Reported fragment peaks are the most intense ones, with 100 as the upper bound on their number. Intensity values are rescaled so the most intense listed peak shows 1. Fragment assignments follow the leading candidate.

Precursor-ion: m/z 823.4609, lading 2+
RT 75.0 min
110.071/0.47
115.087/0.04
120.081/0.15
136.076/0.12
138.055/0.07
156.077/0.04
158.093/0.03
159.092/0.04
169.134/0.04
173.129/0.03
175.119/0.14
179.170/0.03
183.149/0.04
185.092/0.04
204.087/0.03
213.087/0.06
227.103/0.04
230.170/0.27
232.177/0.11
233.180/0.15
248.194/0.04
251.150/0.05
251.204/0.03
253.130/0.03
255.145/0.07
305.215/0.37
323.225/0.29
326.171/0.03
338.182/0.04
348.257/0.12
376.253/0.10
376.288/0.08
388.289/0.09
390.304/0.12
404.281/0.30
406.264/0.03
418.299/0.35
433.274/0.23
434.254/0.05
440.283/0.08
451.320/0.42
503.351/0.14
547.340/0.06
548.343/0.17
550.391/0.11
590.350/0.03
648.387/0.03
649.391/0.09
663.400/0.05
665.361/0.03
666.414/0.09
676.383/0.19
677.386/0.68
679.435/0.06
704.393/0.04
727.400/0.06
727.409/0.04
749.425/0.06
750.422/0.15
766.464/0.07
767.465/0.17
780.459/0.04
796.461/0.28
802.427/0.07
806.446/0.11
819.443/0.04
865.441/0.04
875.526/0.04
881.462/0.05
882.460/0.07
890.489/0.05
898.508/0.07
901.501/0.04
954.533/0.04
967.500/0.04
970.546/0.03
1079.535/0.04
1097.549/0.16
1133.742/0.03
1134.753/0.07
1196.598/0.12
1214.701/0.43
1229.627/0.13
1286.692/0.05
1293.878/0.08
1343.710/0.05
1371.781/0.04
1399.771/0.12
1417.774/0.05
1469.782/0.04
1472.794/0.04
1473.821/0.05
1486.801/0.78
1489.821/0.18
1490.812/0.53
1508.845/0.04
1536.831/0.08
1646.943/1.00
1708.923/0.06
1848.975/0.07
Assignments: y1 +K[+304.2071] 451.320; y2 +V 550.391; y3 +E 679.435; y4 +S 766.464; b1 +[+304.2071]-L 418.299; b4 +MEA 749.425; b6 +MS 967.500; a1 390.304; tag ion 305.215
Proposed peptide: [+304.2071]-LMEAMSEVK[+304.2071], very likely
Calculated mass: 1644.9076 Da
Mass error: -0.2 ppm
Backbone bonds with an ion: 6 of 8
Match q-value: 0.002
Protein: Vacuolar protein sorting-associated protein 33B (Vps33b, Q63616)
Residues: 608-616
Protein's organism: Rattus norvegicus
Precursor neutral mass: 1644.907 Da

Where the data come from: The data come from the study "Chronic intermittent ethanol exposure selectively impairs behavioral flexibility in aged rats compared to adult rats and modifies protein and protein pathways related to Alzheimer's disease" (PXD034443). The sample material stems from Rattus norvegicus. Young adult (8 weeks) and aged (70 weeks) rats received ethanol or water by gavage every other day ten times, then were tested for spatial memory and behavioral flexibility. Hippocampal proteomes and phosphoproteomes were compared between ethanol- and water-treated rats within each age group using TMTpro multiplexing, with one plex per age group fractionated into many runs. Experimental condition: material: hippocampus; time: aged (70 weeks old at start); tmt mix: ethanol gavage and water gavage rats; fraction: 6. The peptides result from digestion with trypsin. Instrument for these spectra: Q Exactive HF.